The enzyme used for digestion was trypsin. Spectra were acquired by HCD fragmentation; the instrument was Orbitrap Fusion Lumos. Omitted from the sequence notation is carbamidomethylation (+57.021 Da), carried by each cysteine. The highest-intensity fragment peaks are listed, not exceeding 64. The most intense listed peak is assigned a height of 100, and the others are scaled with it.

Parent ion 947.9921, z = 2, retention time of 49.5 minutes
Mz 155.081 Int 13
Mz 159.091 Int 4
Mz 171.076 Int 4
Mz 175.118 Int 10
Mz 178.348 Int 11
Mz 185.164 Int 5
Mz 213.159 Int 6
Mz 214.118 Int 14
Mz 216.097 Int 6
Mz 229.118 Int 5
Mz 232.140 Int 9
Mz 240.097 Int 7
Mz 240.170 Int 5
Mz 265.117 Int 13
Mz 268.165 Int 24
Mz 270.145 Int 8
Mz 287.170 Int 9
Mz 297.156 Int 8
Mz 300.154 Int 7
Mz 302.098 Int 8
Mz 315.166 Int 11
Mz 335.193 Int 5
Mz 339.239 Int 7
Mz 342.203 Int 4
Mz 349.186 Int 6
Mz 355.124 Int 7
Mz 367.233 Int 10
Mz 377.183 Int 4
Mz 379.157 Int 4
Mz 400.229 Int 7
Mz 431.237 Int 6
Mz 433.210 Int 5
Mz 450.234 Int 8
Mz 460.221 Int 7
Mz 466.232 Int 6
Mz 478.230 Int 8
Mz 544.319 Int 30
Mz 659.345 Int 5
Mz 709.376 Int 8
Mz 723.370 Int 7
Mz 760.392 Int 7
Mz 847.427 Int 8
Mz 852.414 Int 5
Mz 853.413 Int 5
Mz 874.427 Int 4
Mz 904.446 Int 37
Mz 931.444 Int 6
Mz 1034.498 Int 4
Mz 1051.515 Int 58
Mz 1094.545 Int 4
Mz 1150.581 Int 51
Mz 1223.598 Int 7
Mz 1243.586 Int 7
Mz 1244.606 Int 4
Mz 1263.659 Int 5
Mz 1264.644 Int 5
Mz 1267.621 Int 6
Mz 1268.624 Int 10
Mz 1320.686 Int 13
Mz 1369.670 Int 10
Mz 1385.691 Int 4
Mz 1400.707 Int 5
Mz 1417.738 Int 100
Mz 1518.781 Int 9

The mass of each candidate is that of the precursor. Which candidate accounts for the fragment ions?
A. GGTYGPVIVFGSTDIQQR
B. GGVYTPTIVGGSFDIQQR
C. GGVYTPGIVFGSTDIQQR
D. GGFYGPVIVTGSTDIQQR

Answer: C (GGVYTPGIVFGSTDIQQR). b and y ions matched to peaks: 12 for A, 11 for B, 17 for C and 7 for D.

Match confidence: 99%
Interpreted peaks: 155.08 (int. PG), 175.12 (y1), 185.16 (int. IV-CO), 213.16 (int. IV), 214.12 (b3), 229.12 (int. DI), 265.12 (int. YT), 268.17 (int. PGI), 349.19 (a4), 367.23 (int. PGIV), 377.18 (b4), 431.24 (y3), 450.23 (a5), 460.22 (b5-H2O), 478.23 (b5), 544.32 (y4), 659.35 (y5), 709.38 (y13++), 760.39 (y6), 847.43 (y7), 904.45 (y8), 1051.52 (y9), 1150.58 (y10), 1263.66 (y11), 1320.69 (y12), 1400.71 (y13-NH3), 1417.74 (y13), 1518.78 (y14)